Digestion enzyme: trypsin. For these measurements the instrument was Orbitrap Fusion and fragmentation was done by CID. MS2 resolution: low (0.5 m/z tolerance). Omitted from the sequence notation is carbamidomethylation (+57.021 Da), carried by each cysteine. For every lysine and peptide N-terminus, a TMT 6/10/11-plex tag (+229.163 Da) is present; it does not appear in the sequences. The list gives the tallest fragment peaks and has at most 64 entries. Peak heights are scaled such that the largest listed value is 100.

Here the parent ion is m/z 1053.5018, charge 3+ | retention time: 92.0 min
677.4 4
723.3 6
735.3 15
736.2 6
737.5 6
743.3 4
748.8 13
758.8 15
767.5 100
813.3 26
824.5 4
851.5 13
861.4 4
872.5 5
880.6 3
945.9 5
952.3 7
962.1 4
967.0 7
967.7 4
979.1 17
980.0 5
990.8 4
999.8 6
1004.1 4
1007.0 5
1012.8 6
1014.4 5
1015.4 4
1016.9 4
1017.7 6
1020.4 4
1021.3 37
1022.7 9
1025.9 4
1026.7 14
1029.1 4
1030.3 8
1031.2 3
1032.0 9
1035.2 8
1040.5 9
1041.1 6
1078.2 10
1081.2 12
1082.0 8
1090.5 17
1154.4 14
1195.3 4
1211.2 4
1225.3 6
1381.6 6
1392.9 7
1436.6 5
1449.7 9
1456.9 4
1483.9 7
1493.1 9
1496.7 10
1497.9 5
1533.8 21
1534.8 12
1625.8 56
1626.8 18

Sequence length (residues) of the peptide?
Peptide length = 25 residues.

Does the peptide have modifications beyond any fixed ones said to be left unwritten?
Yes, the peptide has oxidation on M21.

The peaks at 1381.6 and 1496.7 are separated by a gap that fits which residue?
The match is aspartate (D): gap 115.1, residue mass 115.0.

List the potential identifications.
1. HNLETQEGGWDEPPNFVQNSM(ox)QLSR	99%

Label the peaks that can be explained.
| m/z | ion |
|---|---|
| 723.3 | b4 |
| 737.5 | y6 |
| 748.8 | b11^2+ |
| 767.5 | y13^2+ |
| 813.3 | b12^2+ |
| 824.5 | b5 |
| 851.5 | y7 |
| 967.7 | b15^2+ |
| 1032.0 | b16-18^2+ |
| 1041.1 | b16^2+ |
| 1090.5 | b17^2+ |
| 1154.4 | b18^2+ |
| 1381.6 | b10 |
| 1493.1 | b24^2+ |
| 1496.7 | b11 |
| 1497.9 | b11 13C |
| 1533.8 | y13 |
| 1534.8 | y13 13C |
| 1625.8 | b12 |
| 1626.8 | b12 13C |